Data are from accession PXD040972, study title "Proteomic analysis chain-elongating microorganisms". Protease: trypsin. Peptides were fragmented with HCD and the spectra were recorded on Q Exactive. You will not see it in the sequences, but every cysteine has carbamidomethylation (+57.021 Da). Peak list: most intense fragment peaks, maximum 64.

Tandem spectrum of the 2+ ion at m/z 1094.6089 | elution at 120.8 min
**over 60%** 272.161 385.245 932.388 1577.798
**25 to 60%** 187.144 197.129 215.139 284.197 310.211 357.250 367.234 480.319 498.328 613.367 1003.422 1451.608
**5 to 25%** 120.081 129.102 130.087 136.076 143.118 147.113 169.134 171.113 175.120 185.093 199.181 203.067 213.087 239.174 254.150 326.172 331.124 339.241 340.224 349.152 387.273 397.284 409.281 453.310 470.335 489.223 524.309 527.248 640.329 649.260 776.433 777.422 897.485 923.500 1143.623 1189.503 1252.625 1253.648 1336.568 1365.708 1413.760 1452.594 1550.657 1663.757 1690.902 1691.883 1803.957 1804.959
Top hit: TIGIIIPDISNQFYPEIVR
Reliability: 0.99
Next best: none in contention
Mods: none | Formula: C102H162N24O29 | Theoretical neutral mass: 2187.1940 Da | Mass error: +4.2 ppm | Matched intensity: 62% | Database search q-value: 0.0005 | Residues the ladder does not order: T1-I2, P7-D8, S10-Q12, P15-E16, I17-V18
Annotation: y1 = 175.120, y3 = 387.273, y5 = 613.367, y6 = 776.433, y7 = 923.500, y10 = 1252.625, y11 = 1365.708, y13 = 1577.798, y14 = 1690.902, y15 = 1803.957, b2 = 215.139, b3 = 272.161, b4 = 385.245, b5 = 498.328, b2-H2O = 197.129, b3-H2O = 254.150, b4-H2O = 367.234, b5-H2O = 480.319, a2 = 187.144, a4 = 357.250, a5 = 470.335, int(IG-CO) = 143.118, int(IG) = 171.113, int(PD-CO) = 185.093, int(PD) = 213.087, int(IGI) = 284.197, int(IPD) = 326.172, int(IGII) = 397.284, int(PDISN) = 527.248, immonium F = 120.081, immonium Y = 136.076, y15 isotope = 1804.959